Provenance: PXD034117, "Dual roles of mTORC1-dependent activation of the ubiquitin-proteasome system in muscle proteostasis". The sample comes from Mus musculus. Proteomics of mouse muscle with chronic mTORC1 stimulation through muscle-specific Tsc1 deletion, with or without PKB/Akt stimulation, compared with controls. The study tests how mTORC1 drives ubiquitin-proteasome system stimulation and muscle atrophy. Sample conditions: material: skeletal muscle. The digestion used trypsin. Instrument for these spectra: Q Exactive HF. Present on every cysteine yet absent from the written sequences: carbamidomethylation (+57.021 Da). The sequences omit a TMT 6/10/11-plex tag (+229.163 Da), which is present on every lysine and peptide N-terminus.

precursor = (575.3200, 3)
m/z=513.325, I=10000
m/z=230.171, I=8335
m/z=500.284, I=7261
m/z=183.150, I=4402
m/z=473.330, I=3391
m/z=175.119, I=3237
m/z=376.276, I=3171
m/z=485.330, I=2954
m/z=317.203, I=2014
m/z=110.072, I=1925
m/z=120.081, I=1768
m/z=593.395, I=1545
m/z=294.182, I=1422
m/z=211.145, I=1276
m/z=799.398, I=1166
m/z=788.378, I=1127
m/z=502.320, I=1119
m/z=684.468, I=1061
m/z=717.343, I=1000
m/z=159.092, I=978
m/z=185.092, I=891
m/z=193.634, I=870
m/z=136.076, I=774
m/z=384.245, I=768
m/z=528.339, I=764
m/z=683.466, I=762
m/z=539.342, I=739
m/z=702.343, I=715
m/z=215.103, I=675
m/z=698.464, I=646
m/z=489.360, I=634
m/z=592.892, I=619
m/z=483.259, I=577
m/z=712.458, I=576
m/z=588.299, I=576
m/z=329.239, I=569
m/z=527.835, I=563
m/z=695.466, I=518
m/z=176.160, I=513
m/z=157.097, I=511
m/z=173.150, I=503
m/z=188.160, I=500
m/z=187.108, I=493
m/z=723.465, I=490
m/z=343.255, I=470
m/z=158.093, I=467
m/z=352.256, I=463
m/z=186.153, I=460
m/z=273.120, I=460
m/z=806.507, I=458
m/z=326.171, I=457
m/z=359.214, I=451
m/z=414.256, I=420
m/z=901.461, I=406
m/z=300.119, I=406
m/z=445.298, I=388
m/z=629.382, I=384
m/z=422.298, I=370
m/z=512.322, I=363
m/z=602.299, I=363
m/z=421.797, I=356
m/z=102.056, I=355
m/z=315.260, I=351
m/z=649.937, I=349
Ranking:
- SPVPITTPSDPIDR (near certain)
Calculated mass: 1722.9355 Da; Share of listed intensity explained: 50%; Bonds covered: 8 of 13; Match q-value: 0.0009; Protein: Acetyl-CoA carboxylase 2 (Acacb, E9Q4Z2); Organism: Mus musculus; Measured neutral mass: 1722.938 Da; Stretches of unproven order: P4-I5, S9-D10, P11-D13
Peak annotations: {"b3": 513.325, "whole tag": 230.171, "y4": 500.284, "y1": 175.119, "a3": 485.330, "b1": 317.203, "PVP internal": 294.182, "y7": 799.398, "y6": 702.343, "y4-NH3": 483.259, "a5": 695.466, "b5": 723.465, "y1-NH3": 158.093, "y2-NH3": 273.120, "b6-H2O": 806.507, "DPI internal": 326.171, "b2": 414.256, "PSD internal": 300.119}